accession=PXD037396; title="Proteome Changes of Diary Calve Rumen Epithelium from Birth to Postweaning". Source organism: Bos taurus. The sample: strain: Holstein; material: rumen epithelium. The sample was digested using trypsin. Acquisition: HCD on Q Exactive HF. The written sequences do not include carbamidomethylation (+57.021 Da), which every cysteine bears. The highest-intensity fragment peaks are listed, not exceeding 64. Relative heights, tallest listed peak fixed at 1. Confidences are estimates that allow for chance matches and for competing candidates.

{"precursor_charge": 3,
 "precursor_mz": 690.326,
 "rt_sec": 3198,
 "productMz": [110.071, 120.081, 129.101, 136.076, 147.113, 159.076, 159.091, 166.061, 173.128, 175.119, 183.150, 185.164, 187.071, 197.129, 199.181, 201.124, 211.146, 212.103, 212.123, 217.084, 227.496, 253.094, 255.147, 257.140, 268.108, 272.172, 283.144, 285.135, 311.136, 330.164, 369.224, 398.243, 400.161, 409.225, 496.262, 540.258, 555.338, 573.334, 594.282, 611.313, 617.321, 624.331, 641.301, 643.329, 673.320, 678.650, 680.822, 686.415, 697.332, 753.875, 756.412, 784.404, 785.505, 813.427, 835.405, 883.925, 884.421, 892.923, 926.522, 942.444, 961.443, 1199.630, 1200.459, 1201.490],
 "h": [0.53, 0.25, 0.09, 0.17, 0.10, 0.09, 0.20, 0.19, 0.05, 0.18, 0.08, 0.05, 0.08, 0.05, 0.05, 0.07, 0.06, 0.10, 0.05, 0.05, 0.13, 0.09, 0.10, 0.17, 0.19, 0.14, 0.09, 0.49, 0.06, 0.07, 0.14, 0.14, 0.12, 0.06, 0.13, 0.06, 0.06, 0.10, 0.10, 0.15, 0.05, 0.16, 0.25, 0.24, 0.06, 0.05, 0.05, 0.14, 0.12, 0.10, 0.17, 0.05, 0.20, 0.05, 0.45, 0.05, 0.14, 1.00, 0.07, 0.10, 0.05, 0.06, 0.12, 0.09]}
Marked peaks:
175.119	y1 +R
272.172	y2 +P
409.225	y3 +H
496.262	y4 +S
643.329	y5 +F
756.412	y6 +L
926.522	y8 +GI
1199.630	y10 +SW
697.332	y12^2 +GD[Cation:Na]
753.875	y13^2 +L
835.405	y14^2 +Y
892.923	y15^2 +D
961.443	y16^2 +H
641.301	y16^3
285.135	b2 +FH
400.161	b3 +D
1200.459	b10
255.147	y2-17
883.925	y15-18^2
257.140	a2
253.094	internal HD
110.071	imm. H
120.081	imm. F
136.076	imm. Y
159.091	imm. W
Top hit: FHDYLGDSWGILFSHPR and a sodium ion in place of a proton (+21.982 Da), position not fixed by the fragments (0.90)
Organism: Bos taurus | Measured neutral mass: 2067.956 Da